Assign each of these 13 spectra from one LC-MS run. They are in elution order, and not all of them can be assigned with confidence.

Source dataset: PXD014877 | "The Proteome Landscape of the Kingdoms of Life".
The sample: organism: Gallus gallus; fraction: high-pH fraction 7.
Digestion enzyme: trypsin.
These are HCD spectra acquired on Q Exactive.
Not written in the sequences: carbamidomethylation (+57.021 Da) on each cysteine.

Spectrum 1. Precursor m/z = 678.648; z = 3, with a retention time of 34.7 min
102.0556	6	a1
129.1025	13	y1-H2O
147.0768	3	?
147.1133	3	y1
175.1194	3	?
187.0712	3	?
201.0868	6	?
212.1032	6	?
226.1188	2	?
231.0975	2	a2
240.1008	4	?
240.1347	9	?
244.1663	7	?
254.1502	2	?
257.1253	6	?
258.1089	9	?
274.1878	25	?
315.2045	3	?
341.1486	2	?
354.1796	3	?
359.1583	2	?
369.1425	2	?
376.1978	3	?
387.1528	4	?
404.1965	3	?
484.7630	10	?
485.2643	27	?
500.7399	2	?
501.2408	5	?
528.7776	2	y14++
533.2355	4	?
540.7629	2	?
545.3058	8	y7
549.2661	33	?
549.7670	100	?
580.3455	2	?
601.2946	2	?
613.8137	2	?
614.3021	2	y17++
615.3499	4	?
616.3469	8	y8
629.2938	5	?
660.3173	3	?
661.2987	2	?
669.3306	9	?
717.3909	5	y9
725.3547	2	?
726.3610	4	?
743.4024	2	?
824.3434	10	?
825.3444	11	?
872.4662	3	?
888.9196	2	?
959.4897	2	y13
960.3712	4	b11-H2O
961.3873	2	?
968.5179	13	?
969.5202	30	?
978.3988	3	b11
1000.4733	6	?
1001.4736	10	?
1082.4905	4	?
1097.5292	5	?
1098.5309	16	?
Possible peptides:
  EEADGHPAGGGPGGGATAGGGGAVK 0.90
Calculated monoisotopic mass: 2032.9199 Da
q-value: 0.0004
Species: Gallus gallus

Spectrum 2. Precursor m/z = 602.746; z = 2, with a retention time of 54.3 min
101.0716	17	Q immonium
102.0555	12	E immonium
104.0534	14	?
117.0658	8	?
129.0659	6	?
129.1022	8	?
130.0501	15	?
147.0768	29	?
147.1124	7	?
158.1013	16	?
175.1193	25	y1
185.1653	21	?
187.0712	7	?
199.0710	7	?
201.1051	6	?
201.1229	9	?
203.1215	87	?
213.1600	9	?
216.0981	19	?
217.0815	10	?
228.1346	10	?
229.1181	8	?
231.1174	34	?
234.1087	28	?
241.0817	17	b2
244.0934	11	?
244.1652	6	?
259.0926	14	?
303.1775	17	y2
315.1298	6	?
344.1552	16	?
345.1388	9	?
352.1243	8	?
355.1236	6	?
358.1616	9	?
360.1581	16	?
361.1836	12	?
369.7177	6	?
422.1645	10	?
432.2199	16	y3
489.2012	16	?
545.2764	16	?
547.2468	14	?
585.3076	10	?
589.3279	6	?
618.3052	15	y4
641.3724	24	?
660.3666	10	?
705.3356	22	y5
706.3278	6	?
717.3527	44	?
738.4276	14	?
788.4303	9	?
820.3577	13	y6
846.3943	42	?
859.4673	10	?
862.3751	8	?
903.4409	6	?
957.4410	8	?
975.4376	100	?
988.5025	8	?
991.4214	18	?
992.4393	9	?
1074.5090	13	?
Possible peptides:
  (pyro)-QEGSDSWEQR 0.90
Calculated monoisotopic mass: 1203.4792 Da
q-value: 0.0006
Species: Gallus gallus

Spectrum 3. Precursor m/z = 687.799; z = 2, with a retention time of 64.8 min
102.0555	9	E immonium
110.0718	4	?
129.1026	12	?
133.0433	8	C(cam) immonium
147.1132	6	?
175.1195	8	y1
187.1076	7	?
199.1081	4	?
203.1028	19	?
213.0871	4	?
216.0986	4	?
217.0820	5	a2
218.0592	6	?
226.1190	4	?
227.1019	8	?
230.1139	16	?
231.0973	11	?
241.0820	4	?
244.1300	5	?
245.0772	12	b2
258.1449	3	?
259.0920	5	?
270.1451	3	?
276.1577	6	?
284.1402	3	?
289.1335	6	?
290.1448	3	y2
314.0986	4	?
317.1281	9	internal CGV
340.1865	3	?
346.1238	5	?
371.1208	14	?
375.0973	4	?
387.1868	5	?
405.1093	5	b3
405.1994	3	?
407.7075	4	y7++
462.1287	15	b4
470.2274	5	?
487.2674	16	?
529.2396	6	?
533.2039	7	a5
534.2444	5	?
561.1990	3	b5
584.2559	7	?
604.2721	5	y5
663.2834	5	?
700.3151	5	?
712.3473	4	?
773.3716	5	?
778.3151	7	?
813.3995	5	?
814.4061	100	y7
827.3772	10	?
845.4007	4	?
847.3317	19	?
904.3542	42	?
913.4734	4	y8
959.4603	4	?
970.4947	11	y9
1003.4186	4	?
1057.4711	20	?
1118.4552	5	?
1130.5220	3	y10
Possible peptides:
  DECGVPINAEDR 0.99
Calculated monoisotopic mass: 1373.5881 Da
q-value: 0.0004
Species: Gallus gallus

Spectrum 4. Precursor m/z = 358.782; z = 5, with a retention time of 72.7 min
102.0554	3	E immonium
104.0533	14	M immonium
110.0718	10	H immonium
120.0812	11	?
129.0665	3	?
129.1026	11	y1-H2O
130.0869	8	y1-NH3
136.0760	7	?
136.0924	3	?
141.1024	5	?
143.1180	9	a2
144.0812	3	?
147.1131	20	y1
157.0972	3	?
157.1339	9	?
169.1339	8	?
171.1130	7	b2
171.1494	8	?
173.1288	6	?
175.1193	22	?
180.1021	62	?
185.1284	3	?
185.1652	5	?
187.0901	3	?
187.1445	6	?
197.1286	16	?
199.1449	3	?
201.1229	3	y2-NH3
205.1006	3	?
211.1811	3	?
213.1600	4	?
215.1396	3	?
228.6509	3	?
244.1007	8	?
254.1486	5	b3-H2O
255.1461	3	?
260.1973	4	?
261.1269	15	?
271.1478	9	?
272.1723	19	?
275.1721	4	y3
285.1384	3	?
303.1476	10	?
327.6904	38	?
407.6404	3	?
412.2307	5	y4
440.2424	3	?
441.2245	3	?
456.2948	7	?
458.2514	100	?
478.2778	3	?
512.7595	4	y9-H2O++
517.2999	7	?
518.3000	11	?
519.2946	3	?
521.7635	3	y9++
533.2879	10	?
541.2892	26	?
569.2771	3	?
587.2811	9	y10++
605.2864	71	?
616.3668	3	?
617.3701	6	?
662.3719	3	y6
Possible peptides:
  AVTLTMMENHHIHGAK 0.90
Calculated monoisotopic mass: 1788.8763 Da
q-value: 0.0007

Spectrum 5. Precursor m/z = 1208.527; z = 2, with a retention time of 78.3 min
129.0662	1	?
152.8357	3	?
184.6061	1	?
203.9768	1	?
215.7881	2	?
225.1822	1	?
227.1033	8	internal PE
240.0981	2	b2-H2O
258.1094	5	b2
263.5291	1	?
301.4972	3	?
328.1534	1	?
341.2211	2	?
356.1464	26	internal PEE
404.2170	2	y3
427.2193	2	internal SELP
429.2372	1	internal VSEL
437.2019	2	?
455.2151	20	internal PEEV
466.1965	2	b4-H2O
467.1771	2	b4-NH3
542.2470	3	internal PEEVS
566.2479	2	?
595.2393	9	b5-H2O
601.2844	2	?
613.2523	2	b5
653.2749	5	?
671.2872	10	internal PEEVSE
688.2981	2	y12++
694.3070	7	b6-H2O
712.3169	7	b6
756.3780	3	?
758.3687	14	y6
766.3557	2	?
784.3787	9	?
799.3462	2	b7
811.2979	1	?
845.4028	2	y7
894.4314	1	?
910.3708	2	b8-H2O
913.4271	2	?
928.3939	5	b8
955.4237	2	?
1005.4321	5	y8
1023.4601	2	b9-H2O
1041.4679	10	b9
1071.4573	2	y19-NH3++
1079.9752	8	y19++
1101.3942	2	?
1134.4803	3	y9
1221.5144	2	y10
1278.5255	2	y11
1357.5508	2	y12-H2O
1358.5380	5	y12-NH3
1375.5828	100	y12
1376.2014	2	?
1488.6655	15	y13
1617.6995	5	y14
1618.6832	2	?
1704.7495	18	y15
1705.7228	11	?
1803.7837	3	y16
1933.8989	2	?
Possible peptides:
  EQPEEVSELPGSECSPQEEQK 0.99
Calculated monoisotopic mass: 2415.0384 Da
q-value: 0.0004
Species: Gallus gallus

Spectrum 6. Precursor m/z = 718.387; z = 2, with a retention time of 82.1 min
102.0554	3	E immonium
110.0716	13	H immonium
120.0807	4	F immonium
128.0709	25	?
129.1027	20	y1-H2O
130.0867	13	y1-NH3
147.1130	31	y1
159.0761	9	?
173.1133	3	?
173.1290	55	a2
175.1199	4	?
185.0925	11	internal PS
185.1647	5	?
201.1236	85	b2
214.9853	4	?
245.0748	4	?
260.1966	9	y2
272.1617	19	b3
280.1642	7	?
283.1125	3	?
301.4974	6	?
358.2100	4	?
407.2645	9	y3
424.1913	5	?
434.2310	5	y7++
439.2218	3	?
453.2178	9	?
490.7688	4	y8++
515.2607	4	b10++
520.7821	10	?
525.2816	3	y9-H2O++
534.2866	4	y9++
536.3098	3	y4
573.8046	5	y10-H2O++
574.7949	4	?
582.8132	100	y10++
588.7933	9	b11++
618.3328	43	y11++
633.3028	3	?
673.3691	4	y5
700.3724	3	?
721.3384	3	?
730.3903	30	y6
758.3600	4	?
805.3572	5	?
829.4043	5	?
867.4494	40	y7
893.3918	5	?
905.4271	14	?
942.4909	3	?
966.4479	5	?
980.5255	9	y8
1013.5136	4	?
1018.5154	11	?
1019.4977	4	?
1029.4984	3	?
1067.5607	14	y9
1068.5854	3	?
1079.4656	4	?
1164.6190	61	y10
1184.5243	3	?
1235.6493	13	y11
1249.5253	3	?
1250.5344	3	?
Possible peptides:
  SLAPSIHGHEFIK 0.99
Calculated monoisotopic mass: 1434.7619 Da
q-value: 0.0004
Species: Gallus gallus

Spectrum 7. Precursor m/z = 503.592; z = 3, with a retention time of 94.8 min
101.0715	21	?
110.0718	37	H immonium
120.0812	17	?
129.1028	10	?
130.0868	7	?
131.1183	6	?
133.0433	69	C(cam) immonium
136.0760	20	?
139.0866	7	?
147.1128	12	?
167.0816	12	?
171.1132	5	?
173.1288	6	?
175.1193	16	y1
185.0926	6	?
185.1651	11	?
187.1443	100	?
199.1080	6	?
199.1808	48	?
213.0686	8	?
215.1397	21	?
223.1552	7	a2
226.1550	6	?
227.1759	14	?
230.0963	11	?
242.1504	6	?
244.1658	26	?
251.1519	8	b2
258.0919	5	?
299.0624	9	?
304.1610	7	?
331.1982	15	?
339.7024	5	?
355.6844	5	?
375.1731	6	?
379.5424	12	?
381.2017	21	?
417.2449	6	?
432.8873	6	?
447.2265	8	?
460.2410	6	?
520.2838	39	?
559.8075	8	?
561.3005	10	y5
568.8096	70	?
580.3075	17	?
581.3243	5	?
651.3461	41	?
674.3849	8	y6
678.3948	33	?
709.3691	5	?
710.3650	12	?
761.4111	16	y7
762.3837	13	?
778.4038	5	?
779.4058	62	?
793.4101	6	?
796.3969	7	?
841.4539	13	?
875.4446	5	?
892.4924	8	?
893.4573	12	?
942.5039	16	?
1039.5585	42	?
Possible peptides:
  HLSLCHSLSDLAR 0.80
  TAIEDSIQTSKMGK 0.15
Different peptides fit this precursor.

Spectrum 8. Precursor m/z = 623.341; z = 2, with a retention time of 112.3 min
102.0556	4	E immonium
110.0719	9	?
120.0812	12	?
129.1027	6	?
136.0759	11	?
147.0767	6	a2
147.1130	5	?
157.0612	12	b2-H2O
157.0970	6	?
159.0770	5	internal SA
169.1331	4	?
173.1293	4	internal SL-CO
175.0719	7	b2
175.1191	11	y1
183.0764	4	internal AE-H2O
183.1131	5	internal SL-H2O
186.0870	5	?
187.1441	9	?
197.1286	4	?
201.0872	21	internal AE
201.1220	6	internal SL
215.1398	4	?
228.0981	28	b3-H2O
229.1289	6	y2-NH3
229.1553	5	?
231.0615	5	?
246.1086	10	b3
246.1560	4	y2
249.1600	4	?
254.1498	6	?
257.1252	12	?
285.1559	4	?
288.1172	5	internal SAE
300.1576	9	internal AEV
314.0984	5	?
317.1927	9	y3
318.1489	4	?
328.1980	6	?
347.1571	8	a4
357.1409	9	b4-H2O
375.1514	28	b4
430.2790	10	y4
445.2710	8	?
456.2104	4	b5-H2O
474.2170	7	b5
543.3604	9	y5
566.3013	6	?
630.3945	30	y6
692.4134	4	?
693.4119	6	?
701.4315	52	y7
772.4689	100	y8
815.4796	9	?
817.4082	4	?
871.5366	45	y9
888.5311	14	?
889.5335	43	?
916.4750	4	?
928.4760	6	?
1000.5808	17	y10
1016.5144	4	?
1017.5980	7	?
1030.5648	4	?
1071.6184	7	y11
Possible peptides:
  SSAEVAASLLAAR 0.99
Calculated monoisotopic mass: 1244.6725 Da
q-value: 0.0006
Species: Gallus gallus

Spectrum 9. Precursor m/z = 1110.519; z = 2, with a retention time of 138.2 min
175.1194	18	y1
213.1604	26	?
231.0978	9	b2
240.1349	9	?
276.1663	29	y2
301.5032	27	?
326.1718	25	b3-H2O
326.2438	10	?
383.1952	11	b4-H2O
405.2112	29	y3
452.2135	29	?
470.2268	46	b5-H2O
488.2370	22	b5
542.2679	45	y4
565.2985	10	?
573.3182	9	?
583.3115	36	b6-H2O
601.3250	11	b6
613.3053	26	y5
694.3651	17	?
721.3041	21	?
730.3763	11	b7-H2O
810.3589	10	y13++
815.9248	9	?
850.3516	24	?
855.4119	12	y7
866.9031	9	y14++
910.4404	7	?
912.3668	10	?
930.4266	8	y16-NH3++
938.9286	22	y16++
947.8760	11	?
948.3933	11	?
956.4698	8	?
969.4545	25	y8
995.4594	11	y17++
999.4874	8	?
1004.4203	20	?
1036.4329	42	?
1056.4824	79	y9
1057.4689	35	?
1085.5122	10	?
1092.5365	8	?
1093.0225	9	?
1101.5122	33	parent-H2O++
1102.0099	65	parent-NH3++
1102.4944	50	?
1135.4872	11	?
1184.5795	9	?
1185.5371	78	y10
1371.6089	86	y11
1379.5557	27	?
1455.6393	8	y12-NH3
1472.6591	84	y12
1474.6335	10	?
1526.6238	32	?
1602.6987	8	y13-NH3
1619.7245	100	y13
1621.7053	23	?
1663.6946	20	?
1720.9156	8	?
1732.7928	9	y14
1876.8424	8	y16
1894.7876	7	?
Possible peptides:
  ETLGSIFTWESNNQAHETR 0.99
Calculated monoisotopic mass: 2219.0243 Da
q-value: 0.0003
Species: Gallus gallus

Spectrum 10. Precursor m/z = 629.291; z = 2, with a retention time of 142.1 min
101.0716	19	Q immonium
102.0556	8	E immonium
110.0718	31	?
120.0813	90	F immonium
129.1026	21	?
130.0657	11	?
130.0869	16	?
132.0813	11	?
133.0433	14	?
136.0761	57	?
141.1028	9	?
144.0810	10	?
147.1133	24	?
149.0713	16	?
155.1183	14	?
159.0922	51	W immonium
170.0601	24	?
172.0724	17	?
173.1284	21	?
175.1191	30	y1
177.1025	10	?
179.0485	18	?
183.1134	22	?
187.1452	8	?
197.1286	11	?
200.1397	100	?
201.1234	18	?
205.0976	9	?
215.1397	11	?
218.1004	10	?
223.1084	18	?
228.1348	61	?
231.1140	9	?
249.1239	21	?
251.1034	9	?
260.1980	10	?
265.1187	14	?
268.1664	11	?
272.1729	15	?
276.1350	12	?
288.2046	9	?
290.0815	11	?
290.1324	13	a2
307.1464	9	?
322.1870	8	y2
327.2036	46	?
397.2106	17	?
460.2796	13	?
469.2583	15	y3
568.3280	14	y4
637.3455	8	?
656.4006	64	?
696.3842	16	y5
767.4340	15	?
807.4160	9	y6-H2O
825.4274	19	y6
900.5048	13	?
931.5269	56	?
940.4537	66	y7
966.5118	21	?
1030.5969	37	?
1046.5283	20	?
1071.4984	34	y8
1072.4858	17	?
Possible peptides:
  WMDEQVFFR 0.99
Calculated monoisotopic mass: 1256.5648 Da
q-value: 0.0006
Species: Gallus gallus

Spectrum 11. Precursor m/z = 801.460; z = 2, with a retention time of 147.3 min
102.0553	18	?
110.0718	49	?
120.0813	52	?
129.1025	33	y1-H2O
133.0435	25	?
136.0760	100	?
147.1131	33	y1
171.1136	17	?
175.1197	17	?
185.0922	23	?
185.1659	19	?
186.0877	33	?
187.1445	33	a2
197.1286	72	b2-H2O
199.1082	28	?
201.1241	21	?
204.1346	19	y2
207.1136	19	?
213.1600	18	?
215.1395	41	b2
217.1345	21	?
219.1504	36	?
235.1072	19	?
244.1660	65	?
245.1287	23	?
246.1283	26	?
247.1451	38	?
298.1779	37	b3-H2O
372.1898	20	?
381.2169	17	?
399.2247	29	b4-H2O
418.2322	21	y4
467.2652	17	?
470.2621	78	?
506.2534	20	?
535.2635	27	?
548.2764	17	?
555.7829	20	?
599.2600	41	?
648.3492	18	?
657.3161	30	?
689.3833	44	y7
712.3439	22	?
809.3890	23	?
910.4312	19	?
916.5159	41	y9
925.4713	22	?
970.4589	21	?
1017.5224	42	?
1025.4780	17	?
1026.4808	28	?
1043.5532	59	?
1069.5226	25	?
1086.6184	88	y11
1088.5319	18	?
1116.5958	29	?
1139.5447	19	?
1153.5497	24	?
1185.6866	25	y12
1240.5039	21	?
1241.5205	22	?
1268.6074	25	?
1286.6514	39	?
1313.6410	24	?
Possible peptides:
  ITTTVGLNIGTIDVGK 0.99
Calculated monoisotopic mass: 1600.9036 Da
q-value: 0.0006

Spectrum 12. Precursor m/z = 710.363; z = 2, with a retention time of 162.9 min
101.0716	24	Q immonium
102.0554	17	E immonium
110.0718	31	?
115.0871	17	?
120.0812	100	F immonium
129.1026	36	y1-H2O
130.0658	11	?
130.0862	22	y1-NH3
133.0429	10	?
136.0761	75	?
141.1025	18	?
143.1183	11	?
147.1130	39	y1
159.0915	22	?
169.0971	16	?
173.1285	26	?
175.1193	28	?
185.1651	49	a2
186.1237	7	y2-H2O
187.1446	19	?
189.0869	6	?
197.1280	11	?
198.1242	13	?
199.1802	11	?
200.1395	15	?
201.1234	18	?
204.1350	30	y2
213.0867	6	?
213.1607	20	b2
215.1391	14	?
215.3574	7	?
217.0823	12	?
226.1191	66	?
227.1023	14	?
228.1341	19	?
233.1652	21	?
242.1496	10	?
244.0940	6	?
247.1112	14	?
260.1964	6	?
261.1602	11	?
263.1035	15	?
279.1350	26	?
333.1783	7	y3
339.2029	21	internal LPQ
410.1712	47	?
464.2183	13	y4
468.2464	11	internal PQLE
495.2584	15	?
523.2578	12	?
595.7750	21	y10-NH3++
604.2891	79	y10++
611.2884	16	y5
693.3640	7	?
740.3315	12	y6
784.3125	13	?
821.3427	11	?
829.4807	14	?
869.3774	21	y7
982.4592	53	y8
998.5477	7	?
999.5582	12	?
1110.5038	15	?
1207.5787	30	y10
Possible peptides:
  VLPQLEEFMEGK 0.99
Calculated monoisotopic mass: 1418.7116 Da
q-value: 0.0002
Species: Gallus gallus

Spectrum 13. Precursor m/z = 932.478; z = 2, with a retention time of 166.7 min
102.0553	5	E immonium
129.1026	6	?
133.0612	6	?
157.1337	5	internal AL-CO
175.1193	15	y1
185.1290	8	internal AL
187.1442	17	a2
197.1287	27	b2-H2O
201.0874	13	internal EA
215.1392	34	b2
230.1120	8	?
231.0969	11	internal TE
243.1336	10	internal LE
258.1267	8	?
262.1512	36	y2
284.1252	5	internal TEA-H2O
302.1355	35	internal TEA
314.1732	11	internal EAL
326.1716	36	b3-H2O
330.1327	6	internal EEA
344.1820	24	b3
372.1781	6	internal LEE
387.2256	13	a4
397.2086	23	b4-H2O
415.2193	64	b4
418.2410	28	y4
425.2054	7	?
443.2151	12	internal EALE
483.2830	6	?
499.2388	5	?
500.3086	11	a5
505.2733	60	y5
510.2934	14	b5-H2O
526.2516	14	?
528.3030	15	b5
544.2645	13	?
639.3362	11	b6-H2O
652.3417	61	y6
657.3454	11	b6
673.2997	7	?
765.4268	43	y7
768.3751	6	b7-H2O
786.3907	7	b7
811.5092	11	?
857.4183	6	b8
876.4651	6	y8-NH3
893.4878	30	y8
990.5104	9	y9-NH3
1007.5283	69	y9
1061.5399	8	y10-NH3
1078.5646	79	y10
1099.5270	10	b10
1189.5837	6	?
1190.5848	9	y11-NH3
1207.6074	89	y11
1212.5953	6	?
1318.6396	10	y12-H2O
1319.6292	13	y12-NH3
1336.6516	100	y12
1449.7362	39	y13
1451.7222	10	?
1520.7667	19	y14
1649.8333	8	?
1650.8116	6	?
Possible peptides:
  LTEALEEANQLFSGVSR 0.99
Calculated monoisotopic mass: 1862.9374 Da
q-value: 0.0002
Species: Gallus gallus